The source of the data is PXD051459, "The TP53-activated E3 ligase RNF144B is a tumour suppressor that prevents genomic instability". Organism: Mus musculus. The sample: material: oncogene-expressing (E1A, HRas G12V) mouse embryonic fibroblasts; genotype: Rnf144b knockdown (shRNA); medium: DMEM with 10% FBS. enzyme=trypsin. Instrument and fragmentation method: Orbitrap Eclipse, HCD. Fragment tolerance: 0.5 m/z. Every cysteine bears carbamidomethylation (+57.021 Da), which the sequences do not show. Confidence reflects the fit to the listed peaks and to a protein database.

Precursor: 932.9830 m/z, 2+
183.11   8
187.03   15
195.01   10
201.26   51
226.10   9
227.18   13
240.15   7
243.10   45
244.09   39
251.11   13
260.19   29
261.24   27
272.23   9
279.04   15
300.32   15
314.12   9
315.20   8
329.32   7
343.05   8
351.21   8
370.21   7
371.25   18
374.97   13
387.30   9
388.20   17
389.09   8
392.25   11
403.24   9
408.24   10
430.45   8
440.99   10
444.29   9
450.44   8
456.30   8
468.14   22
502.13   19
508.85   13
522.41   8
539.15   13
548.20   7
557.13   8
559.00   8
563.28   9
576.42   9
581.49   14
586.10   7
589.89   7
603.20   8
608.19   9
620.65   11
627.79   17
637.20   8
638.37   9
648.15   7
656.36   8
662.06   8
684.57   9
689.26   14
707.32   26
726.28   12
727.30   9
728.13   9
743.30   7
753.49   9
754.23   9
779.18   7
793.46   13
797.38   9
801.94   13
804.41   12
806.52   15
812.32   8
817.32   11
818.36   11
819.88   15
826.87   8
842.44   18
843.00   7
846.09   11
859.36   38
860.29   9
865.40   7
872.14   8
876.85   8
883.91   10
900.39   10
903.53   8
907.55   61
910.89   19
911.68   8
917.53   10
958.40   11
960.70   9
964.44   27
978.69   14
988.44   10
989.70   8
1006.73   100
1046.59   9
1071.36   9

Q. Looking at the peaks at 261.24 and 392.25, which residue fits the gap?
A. Observed difference: 131.01. Matching residue: methionine (M). Residue mass: 131.04.

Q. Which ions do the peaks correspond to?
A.
y2: 261.24
y3: 392.25
y7: 859.36
b2: 201.26
b3: 300.32
b4: 387.30
b5: 444.29
b7: 656.36
b9: 907.55
b10: 1006.73
y2-H2O: 243.10
y7-NH3: 842.44
b8-NH3: 753.49
a3: 272.23
y7 isotope: 860.29

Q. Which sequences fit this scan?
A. TVVSGLVNHVPLEQMQN
Estimated probability: 99%

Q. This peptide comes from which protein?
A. Aminoacyl tRNA synthase complex-interacting multifunctional protein 1 (Aimp1, P31230), residues 186 to 202.

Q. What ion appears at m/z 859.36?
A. Ion y7 is the peak at m/z 859.36: the last 7 residues (PLEQMQN), charge 1+.